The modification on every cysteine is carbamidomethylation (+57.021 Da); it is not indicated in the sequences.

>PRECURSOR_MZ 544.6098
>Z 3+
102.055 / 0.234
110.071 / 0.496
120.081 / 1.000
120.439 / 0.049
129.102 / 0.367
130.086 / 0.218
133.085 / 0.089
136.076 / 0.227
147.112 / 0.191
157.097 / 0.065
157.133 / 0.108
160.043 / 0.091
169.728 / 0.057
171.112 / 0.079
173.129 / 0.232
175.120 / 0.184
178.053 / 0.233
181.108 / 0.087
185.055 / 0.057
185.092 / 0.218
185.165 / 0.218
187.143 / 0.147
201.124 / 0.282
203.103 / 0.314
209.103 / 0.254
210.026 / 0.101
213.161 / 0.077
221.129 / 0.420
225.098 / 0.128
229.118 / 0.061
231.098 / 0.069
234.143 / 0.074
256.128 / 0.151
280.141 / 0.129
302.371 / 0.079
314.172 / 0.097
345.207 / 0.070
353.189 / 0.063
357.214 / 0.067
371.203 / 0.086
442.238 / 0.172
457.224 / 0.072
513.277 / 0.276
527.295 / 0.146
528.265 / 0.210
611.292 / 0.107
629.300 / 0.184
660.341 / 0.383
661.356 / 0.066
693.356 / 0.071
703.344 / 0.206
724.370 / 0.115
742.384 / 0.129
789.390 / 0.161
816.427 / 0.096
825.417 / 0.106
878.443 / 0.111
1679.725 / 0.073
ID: TFAHATLTEFAAHSK
How sure: very strong
Precursor mass error: -1.7 ppm | Intensity explained: 61% | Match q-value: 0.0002 | Precursor neutral mass: 1630.808 Da
Assignments: 102.055 -> imm. E, 110.071 -> imm. H, 120.081 -> imm. F, 129.102 -> y1-H2O, 130.086 -> y1-NH3, 147.112 -> y1, 181.108 -> AH-CO internal, 203.103 -> TE-CO internal, 209.103 -> AH internal, 221.129 -> a2, 225.098 -> HS internal, 231.098 -> TE internal, 234.143 -> y2, 280.141 -> AHA internal, 353.189 -> y3-H2O, 371.203 -> y3, 442.238 -> y4, 457.224 -> b4, 513.277 -> y5, 528.265 -> b5, 611.292 -> b6-H2O, 629.300 -> b6, 660.341 -> y6, 724.370 -> b7-H2O, 742.384 -> b7, 789.390 -> y7, 825.417 -> b8-H2O

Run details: The sample was digested using trypsin. These spectra were measured on Orbitrap Fusion. Note that fragments of known charge are reported as if singly charged.